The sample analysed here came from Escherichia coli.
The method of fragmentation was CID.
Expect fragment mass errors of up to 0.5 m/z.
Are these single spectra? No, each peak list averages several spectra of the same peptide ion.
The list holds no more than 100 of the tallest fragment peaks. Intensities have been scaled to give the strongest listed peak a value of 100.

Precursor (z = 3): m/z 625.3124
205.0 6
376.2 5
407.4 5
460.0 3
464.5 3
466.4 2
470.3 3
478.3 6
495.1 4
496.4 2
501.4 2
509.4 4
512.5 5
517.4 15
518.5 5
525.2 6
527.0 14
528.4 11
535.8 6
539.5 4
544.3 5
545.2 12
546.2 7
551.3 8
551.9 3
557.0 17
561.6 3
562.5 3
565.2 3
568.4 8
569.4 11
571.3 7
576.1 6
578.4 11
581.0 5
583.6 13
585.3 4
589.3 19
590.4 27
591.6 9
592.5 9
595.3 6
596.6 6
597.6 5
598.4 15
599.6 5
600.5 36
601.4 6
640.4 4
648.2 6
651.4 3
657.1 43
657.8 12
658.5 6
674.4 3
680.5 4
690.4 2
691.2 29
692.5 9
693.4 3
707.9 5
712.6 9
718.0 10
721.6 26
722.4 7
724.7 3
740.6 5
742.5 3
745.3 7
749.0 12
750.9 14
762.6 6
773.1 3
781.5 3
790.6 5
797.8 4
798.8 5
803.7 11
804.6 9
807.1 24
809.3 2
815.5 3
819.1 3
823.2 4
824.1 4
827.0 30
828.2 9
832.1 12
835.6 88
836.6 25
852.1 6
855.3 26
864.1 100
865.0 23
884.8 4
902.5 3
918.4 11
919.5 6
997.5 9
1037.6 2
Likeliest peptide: FGGNGELSGHNLGNLM[Oxidation]LK, 0.99
Formula: C80H128N24O26S
Share of listed intensity explained: 41%
Bond coverage: 11 of 17
Protein match: Putative gluconeogenesis factor (ybhK, P75767)
Labelled peaks: 205.0 is b2, 376.2 is b4, 528.4 is y9 2+, 545.2 is b6-NH3, 557.0 is y10 2+, 592.5 is b12 2+, 600.5 is y11 2+, 657.1 is y12 2+, 691.2 is y6, 712.6 is y13-H2O 2+, 721.6 is y13 2+, 807.1 is y15 2+, 835.6 is y16 2+, 864.1 is y17 2+, 918.4 is y8, 919.5 is y8 M+1